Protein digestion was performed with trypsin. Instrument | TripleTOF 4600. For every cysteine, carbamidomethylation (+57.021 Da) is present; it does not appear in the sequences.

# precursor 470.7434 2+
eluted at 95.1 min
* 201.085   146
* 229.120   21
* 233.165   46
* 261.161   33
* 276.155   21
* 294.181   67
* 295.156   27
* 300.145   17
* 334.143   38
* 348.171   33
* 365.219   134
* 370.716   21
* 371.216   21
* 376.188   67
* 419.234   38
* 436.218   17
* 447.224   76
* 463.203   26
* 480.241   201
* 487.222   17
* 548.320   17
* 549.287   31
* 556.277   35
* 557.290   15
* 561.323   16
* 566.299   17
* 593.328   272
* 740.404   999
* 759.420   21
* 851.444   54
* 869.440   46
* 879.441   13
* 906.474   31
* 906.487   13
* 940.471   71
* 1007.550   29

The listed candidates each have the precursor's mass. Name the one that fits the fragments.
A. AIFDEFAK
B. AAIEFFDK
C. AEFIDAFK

Which one? C, AEFIDAFK. Match counts for b and y ions: 3 for A, 2 for B and 7 for C.

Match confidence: almost certain
Ion assignments: 201.085 b2; 229.120 internal ID; 233.165 internal FI-CO; 261.161 internal FI; 294.181 y2; 365.219 y3; 376.188 internal FID; 447.224 internal FIDA; 480.241 y4; 593.328 y5; 740.404 y6; 869.440 y7; 940.471 p